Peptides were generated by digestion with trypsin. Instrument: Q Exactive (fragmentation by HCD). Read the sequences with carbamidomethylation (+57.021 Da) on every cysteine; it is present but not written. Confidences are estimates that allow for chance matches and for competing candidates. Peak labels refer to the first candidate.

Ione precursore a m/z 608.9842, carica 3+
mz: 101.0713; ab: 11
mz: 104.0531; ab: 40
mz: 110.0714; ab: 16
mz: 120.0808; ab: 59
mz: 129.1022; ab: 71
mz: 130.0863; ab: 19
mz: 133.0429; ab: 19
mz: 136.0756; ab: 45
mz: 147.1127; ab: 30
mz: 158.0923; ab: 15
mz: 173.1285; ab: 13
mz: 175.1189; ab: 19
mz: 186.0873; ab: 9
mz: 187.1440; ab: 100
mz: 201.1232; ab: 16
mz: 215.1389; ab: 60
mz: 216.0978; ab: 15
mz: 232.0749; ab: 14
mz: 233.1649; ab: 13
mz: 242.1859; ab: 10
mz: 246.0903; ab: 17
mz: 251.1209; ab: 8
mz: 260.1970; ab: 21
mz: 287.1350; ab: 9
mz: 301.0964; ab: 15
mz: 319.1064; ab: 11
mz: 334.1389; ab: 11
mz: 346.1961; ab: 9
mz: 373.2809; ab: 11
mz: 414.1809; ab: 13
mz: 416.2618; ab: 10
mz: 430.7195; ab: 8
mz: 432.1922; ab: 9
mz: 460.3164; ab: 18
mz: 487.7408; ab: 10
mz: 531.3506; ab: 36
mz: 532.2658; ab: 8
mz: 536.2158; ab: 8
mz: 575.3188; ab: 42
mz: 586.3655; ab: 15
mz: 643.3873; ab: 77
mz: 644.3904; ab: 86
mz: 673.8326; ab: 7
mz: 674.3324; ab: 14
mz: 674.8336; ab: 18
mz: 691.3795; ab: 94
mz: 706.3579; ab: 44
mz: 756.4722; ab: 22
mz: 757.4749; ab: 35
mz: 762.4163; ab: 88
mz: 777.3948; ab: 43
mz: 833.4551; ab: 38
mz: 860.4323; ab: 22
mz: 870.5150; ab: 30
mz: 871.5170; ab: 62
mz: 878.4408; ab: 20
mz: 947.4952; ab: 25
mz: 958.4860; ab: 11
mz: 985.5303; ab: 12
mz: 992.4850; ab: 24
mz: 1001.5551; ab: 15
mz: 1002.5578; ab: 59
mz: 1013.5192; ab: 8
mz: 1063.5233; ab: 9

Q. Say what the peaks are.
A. 147.11 -> y1 | 260.20 -> y2 | 373.28 -> y3 | 187.14 -> y3(2+) | 460.32 -> y4 | 531.35 -> y5 | 691.38 -> y6 | 346.20 -> y6(2+) | 762.42 -> y7 | 833.46 -> y8 | 947.50 -> y9 | 242.19 -> b2 | 575.32 -> b5 | 706.36 -> b6 | 777.39 -> b7 | 878.44 -> b8 | 992.49 -> b9 | 1063.52 -> b10 | 532.27 -> b10(2+) | 129.10 -> y1-18 | 130.09 -> y1-17 | 860.43 -> b8-18 | 430.72 -> b8-18(2+) | 487.74 -> b9-18(2+) | 158.09 -> int NA-28 | 173.13 -> int SL-28 | 186.09 -> int NA | 201.12 -> int SL | 216.10 -> int TN | 232.07 -> int AC | 287.14 -> int ATN | 301.10 -> int CAS-18 | 319.11 -> int CAS | 334.14 -> int AFD | 432.19 -> int CASL | 104.05 -> imm(M) | 120.08 -> imm(F) | 133.04 -> imm(C(cam))

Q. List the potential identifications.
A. KLAFDMATNAACASLLK
Est. probability: 0.99

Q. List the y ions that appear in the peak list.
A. y1, y2, y3, y4, y5, y6, y7, y8 and y9.

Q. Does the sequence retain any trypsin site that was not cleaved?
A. After K1; 1 in total.